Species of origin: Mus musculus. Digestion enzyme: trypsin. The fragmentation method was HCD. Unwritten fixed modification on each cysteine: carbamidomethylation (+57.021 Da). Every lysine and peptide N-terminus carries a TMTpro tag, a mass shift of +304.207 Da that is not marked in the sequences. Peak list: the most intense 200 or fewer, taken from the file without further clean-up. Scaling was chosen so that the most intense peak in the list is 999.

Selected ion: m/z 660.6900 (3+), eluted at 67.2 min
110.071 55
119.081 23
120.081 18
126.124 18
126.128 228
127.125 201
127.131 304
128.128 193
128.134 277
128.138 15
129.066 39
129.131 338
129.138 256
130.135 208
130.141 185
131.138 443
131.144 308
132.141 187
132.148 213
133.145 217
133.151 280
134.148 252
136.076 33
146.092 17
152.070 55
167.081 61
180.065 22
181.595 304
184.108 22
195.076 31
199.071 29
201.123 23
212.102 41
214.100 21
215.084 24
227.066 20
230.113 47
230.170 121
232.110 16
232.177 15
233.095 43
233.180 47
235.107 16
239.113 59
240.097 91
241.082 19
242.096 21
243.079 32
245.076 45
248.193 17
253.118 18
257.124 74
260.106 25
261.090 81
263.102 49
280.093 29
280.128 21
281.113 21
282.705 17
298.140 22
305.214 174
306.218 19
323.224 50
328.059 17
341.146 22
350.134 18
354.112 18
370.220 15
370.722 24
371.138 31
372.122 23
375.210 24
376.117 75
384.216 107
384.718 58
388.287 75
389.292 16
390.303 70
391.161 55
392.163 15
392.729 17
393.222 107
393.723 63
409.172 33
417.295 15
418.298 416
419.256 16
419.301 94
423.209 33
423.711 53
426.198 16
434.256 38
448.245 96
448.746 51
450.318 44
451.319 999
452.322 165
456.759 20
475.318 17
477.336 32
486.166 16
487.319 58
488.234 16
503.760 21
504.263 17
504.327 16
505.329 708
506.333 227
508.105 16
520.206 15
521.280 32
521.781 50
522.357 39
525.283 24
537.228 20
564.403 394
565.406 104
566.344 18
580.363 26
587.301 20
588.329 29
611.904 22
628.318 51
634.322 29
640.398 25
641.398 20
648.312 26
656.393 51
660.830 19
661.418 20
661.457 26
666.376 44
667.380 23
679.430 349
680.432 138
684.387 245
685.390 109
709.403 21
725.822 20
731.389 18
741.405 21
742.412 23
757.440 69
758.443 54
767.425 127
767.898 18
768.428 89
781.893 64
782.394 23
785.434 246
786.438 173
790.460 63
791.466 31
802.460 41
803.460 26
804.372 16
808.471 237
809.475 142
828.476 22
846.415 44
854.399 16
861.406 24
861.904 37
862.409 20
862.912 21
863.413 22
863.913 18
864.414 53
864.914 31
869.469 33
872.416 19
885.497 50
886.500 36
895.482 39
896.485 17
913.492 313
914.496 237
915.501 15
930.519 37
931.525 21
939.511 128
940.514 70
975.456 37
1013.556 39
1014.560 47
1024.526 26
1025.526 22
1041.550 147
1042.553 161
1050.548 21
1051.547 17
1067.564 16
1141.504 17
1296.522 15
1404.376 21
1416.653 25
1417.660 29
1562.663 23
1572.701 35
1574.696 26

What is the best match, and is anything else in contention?
LSYTQQM[Oxidation]EDLK
ID confidence: confident, 99%

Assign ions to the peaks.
[(126.12, "reporter"), (126.13, "reporter"), (127.13, "reporter"), (127.13, "reporter"), (128.13, "reporter"), (128.13, "reporter"), (128.14, "reporter"), (129.13, "reporter"), (129.14, "reporter"), (130.14, "reporter"), (130.14, "reporter"), (131.14, "reporter"), (131.14, "reporter"), (132.14, "reporter"), (132.15, "reporter"), (133.15, "reporter"), (133.15, "reporter"), (134.15, "reporter"), (136.08, "Imm-Y"), (212.10, "int TQ-18"), (227.07, "int ED-18"), (230.11, "int TQ"), (245.08, "int ED"), (257.12, "int QQ"), (282.71, "y2(2+)"), (305.21, "whole tag"), (306.22, "whole tag M+1"), (390.30, "a1"), (418.30, "b1"), (419.30, "b1 M+1"), (451.32, "y1"), (452.32, "y1 M+1"), (477.34, "a2"), (487.32, "b2-18"), (505.33, "b2"), (506.33, "b2 M+1"), (564.40, "y2"), (565.41, "y2 M+1"), (640.40, "a3"), (641.40, "a3 M+1"), (661.42, "y3-18"), (679.43, "y3"), (680.43, "y3 M+1"), (781.89, "y10(2+)"), (782.39, "y10(2+) M+1"), (790.46, "y4-18"), (791.47, "y4-18 M+1"), (808.47, "y4"), (809.48, "y4 M+1"), (1416.65, "b9"), (1417.66, "b9 M+1")]

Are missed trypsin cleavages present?
None were missed.